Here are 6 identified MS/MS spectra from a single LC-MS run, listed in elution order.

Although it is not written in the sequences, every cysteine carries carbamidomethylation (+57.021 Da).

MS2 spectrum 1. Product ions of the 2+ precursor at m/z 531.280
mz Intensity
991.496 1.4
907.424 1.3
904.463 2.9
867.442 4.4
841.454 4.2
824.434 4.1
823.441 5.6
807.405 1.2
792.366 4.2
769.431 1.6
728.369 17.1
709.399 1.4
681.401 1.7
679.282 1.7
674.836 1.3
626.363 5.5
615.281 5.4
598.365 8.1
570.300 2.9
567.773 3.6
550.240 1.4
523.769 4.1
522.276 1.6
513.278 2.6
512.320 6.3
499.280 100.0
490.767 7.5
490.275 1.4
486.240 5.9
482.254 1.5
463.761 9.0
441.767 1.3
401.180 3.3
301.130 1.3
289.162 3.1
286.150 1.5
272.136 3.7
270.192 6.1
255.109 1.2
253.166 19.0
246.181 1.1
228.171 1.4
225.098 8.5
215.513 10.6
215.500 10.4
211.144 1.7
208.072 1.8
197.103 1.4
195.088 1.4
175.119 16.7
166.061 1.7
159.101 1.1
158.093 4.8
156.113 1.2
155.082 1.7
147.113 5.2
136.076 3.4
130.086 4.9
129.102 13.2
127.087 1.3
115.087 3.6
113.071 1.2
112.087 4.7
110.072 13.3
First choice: IRIENM(+15.99)NR
Estimated confidence: 99%
Mods: oxidation on M6
Explained intensity: 59%
Bonds covered: 6 of 7
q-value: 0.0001
Organism: Homo sapiens
Observed mass: 1060.545 Da
Residues whose order the peaks leave open: I1-R2
Peak annotations:
112.09: R-NH3 immonium
158.09: y1-NH3
175.12: y1
253.17: b2-NH3
270.19: b2
272.14: y2-NH3
289.16: y2
486.24: y4-CH4SO
499.28: parent-CH4SO^2
512.32: b4
522.28: parent-H2O^2
550.24: y4
598.37: a5
615.28: y5-CH4SO
626.36: b5
679.28: y5
709.40: b6-CH4SO
728.37: y6-CH4SO
792.37: y6
823.44: b7-CH4SO

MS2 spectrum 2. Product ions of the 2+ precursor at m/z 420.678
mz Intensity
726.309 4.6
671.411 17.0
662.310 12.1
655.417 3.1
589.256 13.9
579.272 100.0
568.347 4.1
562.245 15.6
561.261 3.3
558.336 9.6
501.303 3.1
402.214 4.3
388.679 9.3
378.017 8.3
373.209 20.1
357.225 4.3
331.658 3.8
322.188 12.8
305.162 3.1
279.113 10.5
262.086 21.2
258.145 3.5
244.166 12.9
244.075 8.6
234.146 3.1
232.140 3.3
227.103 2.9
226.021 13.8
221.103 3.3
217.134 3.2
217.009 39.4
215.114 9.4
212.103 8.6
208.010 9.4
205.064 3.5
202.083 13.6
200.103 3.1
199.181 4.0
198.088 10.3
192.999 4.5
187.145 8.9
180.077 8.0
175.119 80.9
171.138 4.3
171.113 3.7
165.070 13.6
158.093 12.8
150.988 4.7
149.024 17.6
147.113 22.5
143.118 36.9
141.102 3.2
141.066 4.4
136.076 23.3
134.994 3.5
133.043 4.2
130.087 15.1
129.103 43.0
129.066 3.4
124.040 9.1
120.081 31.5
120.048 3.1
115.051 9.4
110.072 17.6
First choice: GGM(+15.99)CPFR
Estimated confidence: 90%
Mods: oxidation on M3
Explained intensity: 41%
Bonds covered: 4 of 6
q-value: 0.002
Observed mass: 839.341 Da
Residues whose order the peaks leave open: C4-P5
Peak annotations:
115.05: b2
120.08: F immonium
133.04: C(cam) immonium
158.09: y1-NH3
175.12: y1
198.09: b3-CH4SO
244.08: b3-H2O
262.09: b3
305.16: y2-NH3
322.19: y2
388.68: parent-CH4SO^2
402.21: y3-NH3
561.26: y4-H2O
562.25: y4-NH3
579.27: y4
662.31: y5-CH4SO
726.31: y5

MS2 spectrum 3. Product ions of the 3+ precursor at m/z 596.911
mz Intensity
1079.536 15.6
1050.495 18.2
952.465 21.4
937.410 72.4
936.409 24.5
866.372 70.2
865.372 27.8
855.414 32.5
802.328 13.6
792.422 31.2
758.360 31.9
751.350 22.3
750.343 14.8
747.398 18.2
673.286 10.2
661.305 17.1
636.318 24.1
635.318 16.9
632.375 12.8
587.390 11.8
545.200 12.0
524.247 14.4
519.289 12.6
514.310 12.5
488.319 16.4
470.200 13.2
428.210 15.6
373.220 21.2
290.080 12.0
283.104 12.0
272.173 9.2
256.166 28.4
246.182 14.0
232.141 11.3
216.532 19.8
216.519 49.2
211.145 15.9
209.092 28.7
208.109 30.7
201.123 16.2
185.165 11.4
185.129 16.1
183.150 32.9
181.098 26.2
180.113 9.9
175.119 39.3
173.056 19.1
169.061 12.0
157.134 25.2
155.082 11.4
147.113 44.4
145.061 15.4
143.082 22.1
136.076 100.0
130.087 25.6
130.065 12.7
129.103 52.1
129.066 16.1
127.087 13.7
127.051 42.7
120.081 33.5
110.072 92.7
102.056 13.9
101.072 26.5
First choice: GDQCEFLHEYDM(+15.99)TK
Estimated confidence: 90%
Mods: oxidation on M12
Explained intensity: 31%
Bonds covered: 5 of 13
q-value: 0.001
Observed mass: 1787.711 Da
Residues whose order the peaks leave open: G1-D2, Q3-L7, Y10-T13
Peak annotations:
101.07: Q immonium
102.06: E immonium
110.07: H immonium
120.08: F immonium
129.10: y1-H2O
130.09: y1-NH3
136.08: Y immonium
145.06: a2
147.11: y1
173.06: b2
283.10: b3-H2O
470.20: y7^2
545.20: internal-HEYD
673.29: y5
802.33: y6
Probably mixed in: AALADDFDTPR [z=2] - b2 143.08, y1 175.12, b3 256.17, y2 272.17, y3 373.22, y5 635.32, y6 750.34, y7 865.37, y8 936.41

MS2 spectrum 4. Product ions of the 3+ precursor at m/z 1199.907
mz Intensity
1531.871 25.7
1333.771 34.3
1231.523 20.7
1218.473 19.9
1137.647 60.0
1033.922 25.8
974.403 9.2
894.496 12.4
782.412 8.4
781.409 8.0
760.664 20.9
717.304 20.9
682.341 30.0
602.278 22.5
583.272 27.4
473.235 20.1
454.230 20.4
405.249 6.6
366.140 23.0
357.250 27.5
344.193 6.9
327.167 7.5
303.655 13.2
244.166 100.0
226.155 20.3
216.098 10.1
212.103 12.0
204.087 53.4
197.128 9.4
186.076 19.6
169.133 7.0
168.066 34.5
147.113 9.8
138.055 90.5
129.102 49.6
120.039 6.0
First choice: SQKEEDEQEDLTKDM(+15.99)EDPTPVPNIEEVVLPK
Estimated confidence: 90%
Mods: oxidation on M15
Explained intensity: 64%
Bonds covered: 13 of 30
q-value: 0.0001
Organism: Homo sapiens
Observed mass: 3596.699 Da
Residues whose order the peaks leave open: S1-Q2, E7-Q8, E9-D10, L11-D17, P18-T19, P20-V21, P22-V28
Peak annotations:
129.10: y1-H2O
147.11: y1
169.13: internal-PV-CO
197.13: internal-PV
212.10: internal-PN
216.10: b2
226.16: y2-H2O
244.17: y2
327.17: b3-NH3
344.19: b3
357.25: y3
454.23: internal-PNIE
473.24: b4
583.27: internal-PNIEE
602.28: b5
682.34: internal-PNIEEV
717.30: b6
974.40: b8
1033.92: b17^2
1137.65: y10
1218.47: b10
1333.77: y12
1531.87: y14

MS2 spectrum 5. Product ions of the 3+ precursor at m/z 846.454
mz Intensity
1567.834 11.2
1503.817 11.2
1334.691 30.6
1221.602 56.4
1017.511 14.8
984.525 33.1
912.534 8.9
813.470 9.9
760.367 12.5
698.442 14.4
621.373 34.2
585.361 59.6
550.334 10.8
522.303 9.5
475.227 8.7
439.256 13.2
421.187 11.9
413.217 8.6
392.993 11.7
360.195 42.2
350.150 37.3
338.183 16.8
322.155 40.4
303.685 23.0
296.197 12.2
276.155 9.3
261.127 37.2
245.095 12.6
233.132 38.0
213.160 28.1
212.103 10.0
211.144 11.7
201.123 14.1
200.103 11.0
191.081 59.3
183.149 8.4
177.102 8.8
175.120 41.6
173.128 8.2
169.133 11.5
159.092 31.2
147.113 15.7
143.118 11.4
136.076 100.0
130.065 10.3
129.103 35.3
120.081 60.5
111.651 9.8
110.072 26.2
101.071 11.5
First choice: YWAITVHVPM(+15.99)PSAGVVDIPIVEK
Estimated confidence: 90%
Mods: oxidation on M10
Explained intensity: 41%
Bonds covered: 9 of 22
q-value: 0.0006
Organism: Homo sapiens
Observed mass: 2536.340 Da
Residues whose order the peaks leave open: Y1-W2, I4-V8, P9-V15, P19-V21
Peak annotations:
110.07: H immonium
129.10: y1-H2O
136.08: Y immonium
147.11: y1
159.09: W immonium
276.16: y2
322.16: a2
338.18: internal-TVH
350.15: b2
421.19: b3
439.26: internal-DIPI
585.36: y5
698.44: y6
813.47: y7
912.53: y8
1334.69: b12-CH4SO
1567.83: y15

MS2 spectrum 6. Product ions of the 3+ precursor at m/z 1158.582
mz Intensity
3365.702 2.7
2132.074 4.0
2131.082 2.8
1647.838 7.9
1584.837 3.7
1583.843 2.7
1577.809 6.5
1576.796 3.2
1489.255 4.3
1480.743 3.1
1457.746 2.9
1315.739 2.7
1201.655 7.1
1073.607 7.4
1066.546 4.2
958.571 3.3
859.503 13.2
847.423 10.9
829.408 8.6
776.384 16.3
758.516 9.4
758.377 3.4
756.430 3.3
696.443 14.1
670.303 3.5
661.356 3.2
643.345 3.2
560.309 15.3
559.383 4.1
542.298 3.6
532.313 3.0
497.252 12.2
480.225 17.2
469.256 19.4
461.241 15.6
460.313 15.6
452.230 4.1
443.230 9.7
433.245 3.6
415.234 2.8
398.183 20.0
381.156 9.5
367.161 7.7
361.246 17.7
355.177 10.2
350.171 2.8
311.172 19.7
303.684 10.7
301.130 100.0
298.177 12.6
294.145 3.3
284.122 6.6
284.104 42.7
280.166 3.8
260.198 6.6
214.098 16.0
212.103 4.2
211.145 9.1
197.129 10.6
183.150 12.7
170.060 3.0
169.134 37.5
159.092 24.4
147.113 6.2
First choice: WNPVPLSYVTDAPDATVADM(+15.99)LQDVYHVVTLK
Estimated confidence: 99%
Mods: oxidation on M20
Explained intensity: 77%
Bonds covered: 16 of 30
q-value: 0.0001
Observed mass: 3472.724 Da
Residues whose order the peaks leave open: W1-N2, P5-A12, P13-V17, D19-L21
Peak annotations:
147.11: y1
159.09: W immonium
169.13: internal-PV-CO
183.15: internal-PL-CO
197.13: internal-PV
211.15: internal-PL
212.10: internal-NP
260.20: y2
280.17: internal-PLS-H2O
284.10: b2-NH3
284.12: internal-DAP
298.18: internal-PLS
301.13: b2
311.17: internal-NPV
350.17: internal-SYV
361.25: y3
381.16: b3-NH3
398.18: b3
460.31: y4
461.24: internal-PLSY
469.26: a4
480.23: b4-NH3
497.25: b4
559.38: y5
560.31: internal-PLSYV
661.36: internal-PLSYVT
696.44: y6
859.50: y7
958.57: y8
1073.61: y9
1201.66: y10
1480.74: y27-NH3^2
1489.26: y27^2
1576.80: y13
1583.84: y14-CH4SO
1584.84: y14-CH4SO M+1
1647.84: y14
2131.08: y19
2132.07: y19 M+1

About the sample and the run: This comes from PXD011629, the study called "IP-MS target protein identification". Antibody cross-linked to CNBr-activated Sepharose 4B, pull-down from membrane or nuclear extracts; target band excised from Coomassie-stained SDS-PAGE, in-gel digested; LC-MS/MS on Q Exactive or LTQ Orbitrap Velos. The sample: material: SDS-PAGE gel band of immunoprecipitate; treatment: immunoprecipitation with monoclonal antibody; extract: antibody pull-down, in-gel digest. Enzyme used for proteolysis: trypsin. Peptide fragmentation: HCD.